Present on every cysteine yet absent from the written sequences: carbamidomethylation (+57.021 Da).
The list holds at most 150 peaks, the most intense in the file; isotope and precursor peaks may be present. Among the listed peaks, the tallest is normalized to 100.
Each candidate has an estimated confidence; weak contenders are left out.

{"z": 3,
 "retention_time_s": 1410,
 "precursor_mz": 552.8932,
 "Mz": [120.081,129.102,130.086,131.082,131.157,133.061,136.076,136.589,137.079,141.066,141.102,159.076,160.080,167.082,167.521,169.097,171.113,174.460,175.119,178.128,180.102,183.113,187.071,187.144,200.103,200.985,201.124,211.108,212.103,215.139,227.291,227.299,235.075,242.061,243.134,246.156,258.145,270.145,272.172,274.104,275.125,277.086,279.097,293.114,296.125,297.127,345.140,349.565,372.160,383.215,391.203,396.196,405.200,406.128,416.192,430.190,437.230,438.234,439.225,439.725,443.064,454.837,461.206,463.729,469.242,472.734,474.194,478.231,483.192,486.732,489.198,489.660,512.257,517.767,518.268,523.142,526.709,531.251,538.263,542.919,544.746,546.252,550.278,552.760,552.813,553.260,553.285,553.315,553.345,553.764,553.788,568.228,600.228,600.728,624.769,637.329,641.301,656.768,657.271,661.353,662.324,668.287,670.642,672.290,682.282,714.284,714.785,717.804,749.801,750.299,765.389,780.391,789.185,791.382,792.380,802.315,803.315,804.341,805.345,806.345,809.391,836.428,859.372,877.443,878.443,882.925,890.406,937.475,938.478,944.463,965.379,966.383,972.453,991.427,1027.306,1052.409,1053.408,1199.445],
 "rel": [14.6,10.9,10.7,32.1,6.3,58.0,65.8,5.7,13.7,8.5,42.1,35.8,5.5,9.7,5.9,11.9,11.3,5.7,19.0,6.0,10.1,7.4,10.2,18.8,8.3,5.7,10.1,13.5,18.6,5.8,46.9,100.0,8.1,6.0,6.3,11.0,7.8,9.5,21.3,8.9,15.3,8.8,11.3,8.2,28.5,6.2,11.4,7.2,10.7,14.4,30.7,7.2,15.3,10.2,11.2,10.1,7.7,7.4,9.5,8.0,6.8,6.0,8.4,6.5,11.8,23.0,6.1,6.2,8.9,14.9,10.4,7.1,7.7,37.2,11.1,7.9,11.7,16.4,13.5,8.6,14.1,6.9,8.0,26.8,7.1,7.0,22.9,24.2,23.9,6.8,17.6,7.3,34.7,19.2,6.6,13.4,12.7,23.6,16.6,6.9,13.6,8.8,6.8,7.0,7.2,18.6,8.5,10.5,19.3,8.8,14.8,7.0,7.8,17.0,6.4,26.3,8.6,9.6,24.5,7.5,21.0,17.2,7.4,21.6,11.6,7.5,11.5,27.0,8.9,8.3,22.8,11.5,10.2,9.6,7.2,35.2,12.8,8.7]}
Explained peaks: -
Sequence: none found
Measured neutral mass: 1655.658 Da

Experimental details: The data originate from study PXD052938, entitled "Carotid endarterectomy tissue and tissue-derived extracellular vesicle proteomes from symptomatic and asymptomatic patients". Species of origin: Homo sapiens. The enzyme used for digestion was trypsin. The peptide ions were fragmented by HCD; the mass spectrometer was Orbitrap Exploris 480.